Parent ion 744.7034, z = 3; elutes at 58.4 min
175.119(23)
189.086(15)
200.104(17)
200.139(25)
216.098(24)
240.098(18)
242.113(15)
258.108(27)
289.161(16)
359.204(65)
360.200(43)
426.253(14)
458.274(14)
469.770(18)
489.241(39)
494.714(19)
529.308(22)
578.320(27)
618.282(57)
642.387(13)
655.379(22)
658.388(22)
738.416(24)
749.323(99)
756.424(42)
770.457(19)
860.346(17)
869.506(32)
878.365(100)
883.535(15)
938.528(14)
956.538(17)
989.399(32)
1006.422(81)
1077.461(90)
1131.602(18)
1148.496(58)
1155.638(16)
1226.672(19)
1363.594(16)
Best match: STAKPGLTLSQAAQEMEEANR
Match confidence: high
Runners-up: -
Mods: none
Theoretical neutral mass: 2231.0852 Da
Mass error: +1.4 ppm
Share of listed intensity explained: 84%
Backbone bonds with an ion: 15 of 20
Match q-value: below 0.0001
Neutral mass: 2231.088 Da
Peak labels: y7 = 878.365; y6 = 749.323; y9 = 1077.461; y8 = 1006.422; y10 = 1148.496; y5 = 618.282; y3 = 360.200; b8 = 756.424; y4 = 489.241; b9 = 869.506; y8-NH3 = 989.399; internal-QE = 258.108; b12^2+ = 578.320; internal-AK = 200.139; internal-SQ = 216.098; b8-H2O = 738.416; y1 = 175.119; b7 = 655.379; b13 = 1226.672; y8-H2O^2+ = 494.714; b10-H2O^2+ = 469.770; internal-QE-H2O = 240.098; internal-QA = 200.104; b10 = 956.538; b12 = 1155.638; y2 = 289.161; y12 = 1363.594; b3-H2O = 242.113; b2 = 189.086; b9-H2O^2+ = 426.253; b10-H2O = 938.528

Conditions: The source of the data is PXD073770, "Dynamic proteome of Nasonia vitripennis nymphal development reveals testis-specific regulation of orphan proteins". Organism of origin: Nasonia vitripennis. Proteins were digested with trypsin. Data were collected on Q Exactive HF.